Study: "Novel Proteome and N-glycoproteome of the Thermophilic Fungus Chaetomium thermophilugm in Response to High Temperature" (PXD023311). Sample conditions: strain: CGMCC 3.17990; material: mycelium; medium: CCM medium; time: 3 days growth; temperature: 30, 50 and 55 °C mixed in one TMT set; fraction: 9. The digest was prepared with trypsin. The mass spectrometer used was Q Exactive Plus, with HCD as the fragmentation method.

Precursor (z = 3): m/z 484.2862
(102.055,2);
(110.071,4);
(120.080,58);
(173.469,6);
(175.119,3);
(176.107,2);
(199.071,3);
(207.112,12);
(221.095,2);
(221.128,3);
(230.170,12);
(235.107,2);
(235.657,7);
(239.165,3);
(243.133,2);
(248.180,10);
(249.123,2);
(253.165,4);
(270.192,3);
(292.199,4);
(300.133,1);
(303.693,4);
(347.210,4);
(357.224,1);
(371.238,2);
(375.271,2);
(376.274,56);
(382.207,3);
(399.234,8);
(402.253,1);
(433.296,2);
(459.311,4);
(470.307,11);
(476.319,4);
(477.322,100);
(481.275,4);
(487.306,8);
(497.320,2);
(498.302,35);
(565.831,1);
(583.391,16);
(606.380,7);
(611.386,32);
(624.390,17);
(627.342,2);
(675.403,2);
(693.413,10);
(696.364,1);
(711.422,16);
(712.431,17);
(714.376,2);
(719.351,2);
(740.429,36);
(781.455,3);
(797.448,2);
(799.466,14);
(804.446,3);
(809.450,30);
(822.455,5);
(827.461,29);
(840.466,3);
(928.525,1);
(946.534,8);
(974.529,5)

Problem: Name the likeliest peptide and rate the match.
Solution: LREVIESFTK(+229.16)
Posterior probability: 99%

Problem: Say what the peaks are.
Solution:
y(2) 477.32
imm F 120.08
y(1) 376.27
b(6) 740.43
b(4) 498.30
b(5) 611.39
b(7)-H2O 809.45
b(7) 827.46
a(6) 712.43
y(3) 624.39
y(4) 711.42
a(5) 583.39
a(7) 799.47
whole tag 230.17
internal SF-CO 207.11
a(4) 470.31
y(4)-H2O 693.41
a(8) 946.53
b(3) 399.23
y(3)-H2O 606.38
y(5)-H2O 822.46
b(8) 974.53
y(3)-H2O^2 303.69
b(4)-NH3 481.28
y(2)-H2O 459.31
b(2)-NH3 253.17
y(4)-H2O^2 347.21
y(5) 840.47
y(2)^2 239.17
b(3)-NH3 382.21
internal FT-CO 221.13
b(2) 270.19
internal SF 235.11
internal FT 249.12
a(3) 371.24
internal IE 243.13
imm E 102.06

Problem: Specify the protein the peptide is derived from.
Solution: ATP synthase subunit alpha (CTHT_0073120, G0SHR7, Chaetomium thermophilum), residues 538 to 547.

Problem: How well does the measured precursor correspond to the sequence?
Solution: We calculate m/z 484.2871, so the error is -1.8 ppm.